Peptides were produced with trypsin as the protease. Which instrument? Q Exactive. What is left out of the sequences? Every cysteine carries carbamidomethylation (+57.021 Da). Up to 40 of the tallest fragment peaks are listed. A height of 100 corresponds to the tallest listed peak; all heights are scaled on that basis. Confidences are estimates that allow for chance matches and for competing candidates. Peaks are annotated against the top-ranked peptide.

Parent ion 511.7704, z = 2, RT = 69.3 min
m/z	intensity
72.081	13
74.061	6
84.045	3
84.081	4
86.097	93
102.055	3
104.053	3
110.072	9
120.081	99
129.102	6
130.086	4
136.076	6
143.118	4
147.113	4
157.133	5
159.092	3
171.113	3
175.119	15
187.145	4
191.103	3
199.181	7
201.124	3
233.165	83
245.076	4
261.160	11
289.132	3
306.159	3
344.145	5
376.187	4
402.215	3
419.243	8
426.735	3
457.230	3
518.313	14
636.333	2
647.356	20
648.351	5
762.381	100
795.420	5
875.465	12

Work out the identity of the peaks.
175.12 = y1; 306.16 = y2; 419.24 = y3; 518.31 = y4; 647.36 = y5; 762.38 = y6; 875.47 = y7; 261.16 = b2; 376.19 = b3; 289.13 = y2-NH3; 402.22 = y3-NH3; 233.17 = a2; 245.08 = int DE; 344.15 = int DEV; 457.23 = int IDEV; 72.08 = immonium V; 84.05 = immonium E-H2O; 86.10 = immonium L/I; 102.06 = immonium E; 104.05 = immonium M; 120.08 = immonium F

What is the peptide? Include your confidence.
* FIDEVLMR (confidence 99%)

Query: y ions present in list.
y1, y2, y3, y4, y5, y6 and y7.

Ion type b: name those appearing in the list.
b2 and b3.

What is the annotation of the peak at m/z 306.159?
The m/z 306.159 peak is y2, meaning the last 2 residues (MR), charge 1+.